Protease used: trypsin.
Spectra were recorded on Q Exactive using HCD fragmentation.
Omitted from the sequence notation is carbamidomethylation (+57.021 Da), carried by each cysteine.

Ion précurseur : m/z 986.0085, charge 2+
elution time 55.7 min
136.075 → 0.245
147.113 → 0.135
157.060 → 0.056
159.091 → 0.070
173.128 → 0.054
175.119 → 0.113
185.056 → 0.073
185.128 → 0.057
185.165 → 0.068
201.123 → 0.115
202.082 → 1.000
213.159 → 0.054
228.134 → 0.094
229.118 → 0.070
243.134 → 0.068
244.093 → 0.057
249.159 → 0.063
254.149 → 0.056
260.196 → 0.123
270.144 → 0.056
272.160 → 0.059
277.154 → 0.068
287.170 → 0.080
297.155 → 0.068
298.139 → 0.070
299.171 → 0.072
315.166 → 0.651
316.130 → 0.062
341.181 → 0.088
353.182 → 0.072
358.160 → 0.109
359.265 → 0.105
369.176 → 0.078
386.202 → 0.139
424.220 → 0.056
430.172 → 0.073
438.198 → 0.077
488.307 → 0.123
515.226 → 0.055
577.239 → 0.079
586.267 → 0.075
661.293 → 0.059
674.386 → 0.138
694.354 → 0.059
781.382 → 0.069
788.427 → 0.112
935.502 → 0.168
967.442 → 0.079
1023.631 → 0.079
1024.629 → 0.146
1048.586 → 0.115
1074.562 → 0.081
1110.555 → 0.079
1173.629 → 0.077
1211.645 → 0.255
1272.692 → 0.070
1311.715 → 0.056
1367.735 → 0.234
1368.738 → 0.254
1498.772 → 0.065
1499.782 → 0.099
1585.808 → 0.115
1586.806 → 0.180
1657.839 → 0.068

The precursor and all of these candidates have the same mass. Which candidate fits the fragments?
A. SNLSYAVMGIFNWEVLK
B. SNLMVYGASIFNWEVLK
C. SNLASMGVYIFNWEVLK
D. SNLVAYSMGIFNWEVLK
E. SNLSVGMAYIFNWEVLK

Choice C (SNLASMGVYIFNWEVLK). The b and y ion matches total 10 for A, 10 for B, 16 for C, 10 for D and 11 for E.

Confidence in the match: 99%
Peaks accounted for: 147.113: y(1); 260.196: y(2); 359.265: y(3); 488.307: y(4); 674.386: y(5); 788.427: y(6); 935.502: y(7); 1048.586: y(8); 1211.645: y(9); 1367.735: y(11); 1498.772: y(12); 1585.808: y(13); 202.082: b(2); 315.166: b(3); 386.202: b(4); 661.293: b(7); 185.056: b(2)-NH3; 297.155: b(3)-H2O; 298.139: b(3)-NH3; 369.176: b(4)-NH3; 586.267: b(6)-H2O; 287.170: a(3); 185.128: int LA; 185.165: int VL-CO; 201.123: int EV-CO; 213.159: int VL; 228.134: int NL; 229.118: int EV; 249.159: int YI-CO; 254.149: int LAS-H2O; 272.160: int LAS; 277.154: int YI; 299.171: int NLA; 316.130: int WE; 424.220: int YIF; 430.172: int NWE; 577.239: int FNWE; 136.075: imm. Y; 159.091: imm. W; 1368.738: y(11)+i; 1499.782: y(12)+i; 1586.806: y(13)+i